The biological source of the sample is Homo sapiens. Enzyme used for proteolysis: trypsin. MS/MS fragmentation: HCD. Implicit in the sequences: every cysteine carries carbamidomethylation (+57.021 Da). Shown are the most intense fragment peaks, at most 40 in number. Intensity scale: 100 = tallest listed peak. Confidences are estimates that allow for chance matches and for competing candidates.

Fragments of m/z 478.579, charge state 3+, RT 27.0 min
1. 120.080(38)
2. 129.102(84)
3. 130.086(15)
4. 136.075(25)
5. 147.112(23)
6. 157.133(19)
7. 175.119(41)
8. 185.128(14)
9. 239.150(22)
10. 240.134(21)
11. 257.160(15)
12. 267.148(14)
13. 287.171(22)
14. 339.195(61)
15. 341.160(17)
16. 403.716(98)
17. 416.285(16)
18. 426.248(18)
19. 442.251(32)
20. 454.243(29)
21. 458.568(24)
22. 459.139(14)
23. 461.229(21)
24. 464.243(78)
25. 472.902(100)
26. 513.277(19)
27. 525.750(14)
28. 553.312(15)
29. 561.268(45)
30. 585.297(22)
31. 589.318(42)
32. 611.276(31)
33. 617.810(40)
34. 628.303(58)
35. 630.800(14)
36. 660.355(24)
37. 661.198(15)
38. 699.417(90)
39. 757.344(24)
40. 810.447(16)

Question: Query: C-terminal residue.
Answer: Arginine, R.

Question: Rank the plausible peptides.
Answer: (+43.01)-RLAEDEAFQRR
Confidence: 99%

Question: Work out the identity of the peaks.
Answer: 120.080 imm. F; 157.133 int. LA-CO; 175.119 y1; 185.128 int. LA; 339.195 y5++; 403.716 y6++; 442.251 y3-NH3; 461.229 y7++; 472.902 precursor-NH3+++; 513.277 b4; 525.750 y8++; 561.268 y9++; 589.318 y4-NH3; 611.276 b5-NH3; 617.810 y10++; 628.303 b5; 660.355 y5-NH3; 757.344 b6

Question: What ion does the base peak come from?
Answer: For m/z 472.902, the assignment is precursor-NH3+++: the whole peptide after loss of ammonia.